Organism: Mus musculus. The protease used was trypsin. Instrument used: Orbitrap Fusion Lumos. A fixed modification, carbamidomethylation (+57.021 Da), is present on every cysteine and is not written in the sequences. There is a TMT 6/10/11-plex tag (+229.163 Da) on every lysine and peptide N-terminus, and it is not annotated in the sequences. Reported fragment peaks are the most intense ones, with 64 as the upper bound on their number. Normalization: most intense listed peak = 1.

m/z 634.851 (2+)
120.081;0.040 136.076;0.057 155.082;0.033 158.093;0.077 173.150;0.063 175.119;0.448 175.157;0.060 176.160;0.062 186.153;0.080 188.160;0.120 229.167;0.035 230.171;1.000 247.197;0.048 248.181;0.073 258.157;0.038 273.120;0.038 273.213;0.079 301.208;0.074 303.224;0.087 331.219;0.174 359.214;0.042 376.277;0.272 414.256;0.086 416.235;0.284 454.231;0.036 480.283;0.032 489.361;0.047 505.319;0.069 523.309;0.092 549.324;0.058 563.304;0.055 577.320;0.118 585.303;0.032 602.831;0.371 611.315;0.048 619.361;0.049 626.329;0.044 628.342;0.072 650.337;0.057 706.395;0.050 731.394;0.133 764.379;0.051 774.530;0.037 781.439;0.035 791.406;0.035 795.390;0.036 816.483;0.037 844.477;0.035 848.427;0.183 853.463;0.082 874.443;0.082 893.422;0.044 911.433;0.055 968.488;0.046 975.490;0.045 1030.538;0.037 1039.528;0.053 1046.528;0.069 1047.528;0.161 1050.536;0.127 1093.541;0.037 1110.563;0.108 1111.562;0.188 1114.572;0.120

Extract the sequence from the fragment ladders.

The precursor is at m/z 634.851, its charge is 2+, and its neutral mass is 1267.687 Da.

Stepping through the y ions from the C-terminus, beginning from water plus a proton (19.018):
y1 376.277: +357.259 = K(+229.16)
y2 505.319: +129.042 = E
y3 619.361: +114.042 = N
y4 706.395: +87.034 = S
y5 853.463: +147.068 = F
y6 968.488: +115.025 = D
Beyond the last y ion, up to the whole peptide (MH+): 300.21 = A with the terminal +229.16

b series, reading in from the N-terminus, initial value a proton (1.007):
b1 301.208: +300.201 = A with the terminal +229.16
b2 416.235: +115.027 = D
b3 563.304: +147.069 = F
b4 650.337: +87.033 = S
b5 764.379: +114.042 = N
b6 893.422: +129.043 = E
End of the b ladder to MH+ - H2O: 357.26 = K(+229.16)

The match is ADFSNEK (calculated mass 1267.681 Da).

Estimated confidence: very strong, 99%
Peak assignments: y1 at 376.28; y2 at 505.32; y3 at 619.36; y4 at 706.40; y5 at 853.46; y6 at 968.49; b1 at 301.21; b2 at 416.24; b3 at 563.30; b4 at 650.34; b5 at 764.38; b6 at 893.42; a1 at 273.21; immonium F at 120.08; tag ion at 230.17